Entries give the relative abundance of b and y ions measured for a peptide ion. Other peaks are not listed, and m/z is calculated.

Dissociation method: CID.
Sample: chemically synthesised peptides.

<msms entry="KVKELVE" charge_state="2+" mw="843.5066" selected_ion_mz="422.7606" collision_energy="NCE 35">
<masses>148.060 228.171 247.129 349.234 356.266 358.713 485.308 598.392 617.350 697.461 716.419</masses>
<heights>59 11 19 67 7 7 4 15 22 100 48</heights>
<assignment>"y1" "b2" "y2" "b6++" "b3" "y6++" "b4" "b5" "y5" "b6" "y6"</assignment>
</msms>

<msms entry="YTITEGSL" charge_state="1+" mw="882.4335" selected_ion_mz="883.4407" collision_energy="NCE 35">
<masses>276.155 405.198 479.250 506.246 608.293 619.330 665.314 752.346</masses>
<heights>2 12 24 78 53 43 39 100</heights>
<assignment>"y3" "y4" "b4" "y5" "b5" "y6" "b6" "b7"</assignment>
</msms>

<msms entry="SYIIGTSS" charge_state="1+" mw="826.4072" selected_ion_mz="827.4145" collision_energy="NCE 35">
<masses>251.103 351.151 364.187 464.235 477.271 534.292 577.319 635.340 722.372</masses>
<heights>9 2 44 68 44 27 26 100 77</heights>
<assignment>"b2" "y4" "b3" "y5" "b4" "b5" "y6" "b6" "b7"</assignment>
</msms>

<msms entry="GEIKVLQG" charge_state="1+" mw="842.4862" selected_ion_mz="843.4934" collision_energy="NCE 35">
<masses>300.155 428.250 527.319 544.345 640.403 657.429 768.461</masses>
<heights>4 12 75 12 92 37 100</heights>
<assignment>"b3" "b4" "b5" "y5" "b6" "y6" "b7"</assignment>
</msms>

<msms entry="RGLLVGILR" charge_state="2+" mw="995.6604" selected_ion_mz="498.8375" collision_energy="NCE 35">
<masses>175.119 214.130 229.658 270.187 288.203 298.698 327.214 355.240 401.287 411.782 440.298 458.309 539.366 557.377 596.388 670.461 709.472 783.545 822.556 840.567</masses>
<heights>57 1 1 2 6 2 4 3 3 1 14 20 22 22 42 17 90 20 100 76</heights>
<assignment>"y1" "b2" "y4++" "b5++" "y2" "b6++" "b3" "b7++" "y3" "b8++" "b4" "y4" "b5" "y5" "b6" "y6" "b7" "y7" "b8" "y8"</assignment>
</msms>

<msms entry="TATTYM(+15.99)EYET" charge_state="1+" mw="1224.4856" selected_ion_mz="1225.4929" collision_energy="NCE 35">
<masses>538.251 541.214 685.286 688.249 814.329 851.313 952.360 977.392 1053.408 1106.435 1124.445</masses>
<heights>3 4 3 14 22 11 9 42 18 100 3</heights>
<assignment>"b5" "y4" "b6" "y5" "b7" "y6" "y7" "b8" "y8" "b9" "y9"</assignment>
</msms>

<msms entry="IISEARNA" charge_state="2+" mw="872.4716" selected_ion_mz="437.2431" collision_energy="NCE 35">
<masses>227.175 314.207 324.159 360.199 380.701 392.719 431.236 560.279 647.311 670.388 760.395</masses>
<heights>30 3 2 2 2 3 6 4 100 2 2</heights>
<assignment>"b2" "b3" "y6++" "y3" "y7++" "b7++" "y4" "y5" "y6" "b6" "y7"</assignment>
</msms>

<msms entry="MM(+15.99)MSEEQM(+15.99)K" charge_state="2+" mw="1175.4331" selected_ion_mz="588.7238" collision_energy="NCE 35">
<masses>279.083 294.148 410.124 422.207 449.686 497.156 523.204 551.249 626.198 680.292 755.241 767.324 883.299 898.365 1030.335 1045.400</masses>
<heights>25 5 13 5 1 4 18 14 4 11 4 37 4 100 5 6</heights>
<assignment>"b2" "y2" "b3" "y3" "y7++" "b4" "y8++" "y4" "b5" "y5" "b6" "y6" "b7" "y7" "b8" "y8"</assignment>
</msms>